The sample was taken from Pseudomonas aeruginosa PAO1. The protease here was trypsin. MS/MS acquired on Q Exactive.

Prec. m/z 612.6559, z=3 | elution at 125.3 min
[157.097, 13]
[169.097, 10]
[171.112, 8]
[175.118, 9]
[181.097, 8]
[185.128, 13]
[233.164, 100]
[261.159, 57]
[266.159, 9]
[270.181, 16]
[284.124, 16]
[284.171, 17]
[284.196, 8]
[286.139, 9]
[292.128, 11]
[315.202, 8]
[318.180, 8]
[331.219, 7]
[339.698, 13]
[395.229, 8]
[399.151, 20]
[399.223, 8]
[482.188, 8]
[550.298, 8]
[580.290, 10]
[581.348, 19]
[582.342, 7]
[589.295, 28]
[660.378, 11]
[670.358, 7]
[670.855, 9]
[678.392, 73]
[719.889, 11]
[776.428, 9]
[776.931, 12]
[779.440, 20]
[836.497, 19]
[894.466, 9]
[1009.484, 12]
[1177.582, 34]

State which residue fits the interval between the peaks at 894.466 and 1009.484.
Subtraction gives 115.018, which matches the residue mass of aspartate (D) (115.027).

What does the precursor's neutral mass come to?
With 1.00728 as the proton mass, (m/z − 1.00728) × 3 = 1834.946 Da.

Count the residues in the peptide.
Residue count: 17.

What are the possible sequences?
- LFLGVEPADDTPPSLHK (99%)

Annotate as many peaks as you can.
a2 = 233.164 | y6 = 678.392 | b2 = 261.159 | y11 = 1177.582 | y11++ = 589.295 | y7 = 779.440 | PADD internal = 399.151 | y2 = 284.171 | LGV internal = 270.181 | PAD internal = 284.124 | GV internal = 157.097 | y6++ = 339.698 | y9 = 1009.484 | y6-H2O = 660.378 | PA internal = 169.097 | y11-H2O++ = 580.290 | GVE internal = 286.139 | y8 = 894.466 | y2-H2O = 266.159 | LGVE internal = 399.223 | PPSL internal = 395.229 | FLG internal = 318.180 | LG internal = 171.112

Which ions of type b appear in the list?
b2.

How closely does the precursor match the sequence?
theoretical_mz=612.6561; error=-0.4 ppm.

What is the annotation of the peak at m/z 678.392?
Assignment for m/z 678.392: y6, i.e. the last 6 residues (PPSLHK), charge 1+.